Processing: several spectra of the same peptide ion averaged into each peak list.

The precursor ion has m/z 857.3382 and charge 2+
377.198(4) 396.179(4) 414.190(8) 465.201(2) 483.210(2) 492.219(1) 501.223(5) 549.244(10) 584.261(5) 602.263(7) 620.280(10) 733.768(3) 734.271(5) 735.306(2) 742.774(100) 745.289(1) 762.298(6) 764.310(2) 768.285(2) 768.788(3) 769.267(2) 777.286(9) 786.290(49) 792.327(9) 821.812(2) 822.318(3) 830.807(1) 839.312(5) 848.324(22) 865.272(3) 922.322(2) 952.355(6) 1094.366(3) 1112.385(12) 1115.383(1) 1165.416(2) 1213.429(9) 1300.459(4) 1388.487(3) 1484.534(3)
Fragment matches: 377.198 y3, 492.219 y4, 549.244 y5, 620.280 y6, 735.306 y7, 792.327 y8, 952.355 y9, 1112.385 y10, 1213.429 y11, 1300.459 y12, 1484.534 y14, 742.774 y14++, 786.290 y15++, 821.812 y16++, 414.190 b5, 501.223 b6, 602.263 b7, 762.298 b8, 922.322 b9, 1094.366 b11, 1165.416 b12, 733.768 y14-H2O++, 777.286 y15-H2O++, 396.179 b5-H2O, 483.210 b6-H2O, 584.261 b7-H2O, 848.324 precursor-H2O++, 734.271 y14-H2O++ iso1, 822.318 y16++ iso1
Match: AASPSSTC(+57.02)C(+57.02)GDAGDTEK
Est. probability: 99%
Mods: carbamidomethylation on C8 and carbamidomethylation on C9
Formula: C64H104N20O31S2
Bonds covered: 13 of 16

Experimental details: Derived from Zea mays. The spectra were recorded with CID fragmentation.